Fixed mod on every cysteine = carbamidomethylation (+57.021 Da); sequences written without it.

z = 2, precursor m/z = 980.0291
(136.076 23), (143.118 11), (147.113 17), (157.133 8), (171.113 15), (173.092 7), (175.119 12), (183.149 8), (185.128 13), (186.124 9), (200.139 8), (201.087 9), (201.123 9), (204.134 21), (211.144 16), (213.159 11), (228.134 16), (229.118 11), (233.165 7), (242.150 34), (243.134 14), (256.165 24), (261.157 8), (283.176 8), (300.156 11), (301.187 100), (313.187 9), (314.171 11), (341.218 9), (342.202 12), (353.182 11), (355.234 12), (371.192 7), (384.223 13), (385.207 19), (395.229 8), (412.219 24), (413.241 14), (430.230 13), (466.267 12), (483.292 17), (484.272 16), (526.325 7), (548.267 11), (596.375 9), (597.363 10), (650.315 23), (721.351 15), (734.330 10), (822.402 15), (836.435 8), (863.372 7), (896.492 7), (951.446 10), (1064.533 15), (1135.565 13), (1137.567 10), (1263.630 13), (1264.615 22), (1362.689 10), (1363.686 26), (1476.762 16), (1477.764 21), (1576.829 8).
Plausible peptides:
* AALQVLVEAIQ(+0.98)TAGYEPGK	near certain, 99%
Chemical formula: C88H143N21O29
Calculated mass: 1958.0361 Da
Error: +3.9 ppm
Bonds covered: 15 of 18
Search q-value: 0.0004
From protein: Enolase (eno, B5Y9E0)
Residues: 221-239
Precursor neutral mass: 1958.044 Da
Ions assigned: y1 (147.11); y2 (204.13); y3 (301.19); y4 (430.23); y6 (650.32); y7 (721.35); y8 (822.40); y9 (951.45); y10 (1064.53); y11 (1135.57); y12 (1264.62); y13 (1363.69); y14 (1476.76); b3 (256.17); b4 (384.22); b5 (483.29); b6 (596.38); y2-H2O (186.12); y3-H2O (283.18); y4-H2O (412.22); b5-NH3 (466.27); AL-CO internal (157.13); TA internal (173.09); AL internal (185.13); QV-CO internal (200.14); EA internal (201.09); VE-CO internal (201.12); VL internal (213.16); QV internal (228.13); VE internal (229.12); LQ internal (242.15); IQ(+0.98) internal (243.13); VEA internal (300.16); ALQ internal (313.19); EAI internal (314.17); LQV internal (341.22); LVE internal (342.20); LVEA internal (413.24); imm. Y (136.08); y14 isotope (1477.76)

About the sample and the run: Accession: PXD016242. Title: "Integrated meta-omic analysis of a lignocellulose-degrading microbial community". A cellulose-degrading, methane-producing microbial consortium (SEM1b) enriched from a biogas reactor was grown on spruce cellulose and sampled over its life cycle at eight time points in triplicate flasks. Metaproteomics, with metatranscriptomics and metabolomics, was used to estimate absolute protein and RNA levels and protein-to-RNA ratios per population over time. Recorded for this sample: organism: SEM1b microbial consortium (Ruminiclostridium thermocellum, Coprothermobacter proteolyticus, Methanothermobacter thermautotrophicus and others); material: cells from culture; medium: spruce cellulose medium; time: 13 h. Proteolytic enzyme: trypsin. Fragmentation: HCD; instrument: Q Exactive.